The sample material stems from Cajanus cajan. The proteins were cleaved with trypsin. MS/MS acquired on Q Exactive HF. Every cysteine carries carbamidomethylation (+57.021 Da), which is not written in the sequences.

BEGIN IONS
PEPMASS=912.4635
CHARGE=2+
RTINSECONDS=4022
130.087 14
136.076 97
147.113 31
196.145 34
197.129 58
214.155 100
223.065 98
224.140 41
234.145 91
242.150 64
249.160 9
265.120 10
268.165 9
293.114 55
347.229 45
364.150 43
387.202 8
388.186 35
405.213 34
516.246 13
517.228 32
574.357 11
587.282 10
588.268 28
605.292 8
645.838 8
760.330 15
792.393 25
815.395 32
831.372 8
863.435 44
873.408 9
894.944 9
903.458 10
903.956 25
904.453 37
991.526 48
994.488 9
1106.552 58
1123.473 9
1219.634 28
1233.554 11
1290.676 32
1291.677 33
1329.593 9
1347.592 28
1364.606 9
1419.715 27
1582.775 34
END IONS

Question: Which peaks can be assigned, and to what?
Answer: y1+ at 147.113 | y2+ at 234.145 | y3+ at 347.229 | y5+ at 574.357 | y7+ at 863.435 | y8+ at 991.526 | y9+ at 1106.552 | y10+ at 1219.634 | y11+ at 1290.676 | y11++ at 645.838 | y12+ at 1419.715 | y13+ at 1582.775 | b2+ at 242.150 | b3+ at 405.213 | b5+ at 605.292 | b11+ at 1364.606 | y1-NH3+ at 130.087 | b2-H2O+ at 224.140 | b3-H2O+ at 387.202 | b3-NH3+ at 388.186 | b4-H2O+ at 516.246 | b4-NH3+ at 517.228 | b5-H2O+ at 587.282 | b5-NH3+ at 588.268 | b7-H2O+ at 815.395 | b10-NH3+ at 1233.554 | b11-NH3+ at 1347.592 | a2+ at 214.155 | parent-H2O++ at 903.458 | parent-NH3++ at 903.956 | internal YE-CO at 265.120 | internal YE at 293.114 | internal YEA at 364.150 | Imm-Y at 136.076 | parent-NH3++ iso1 at 904.453 | y11+ iso1 at 1291.677

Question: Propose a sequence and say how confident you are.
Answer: QLYEALDKCENILSK (very high)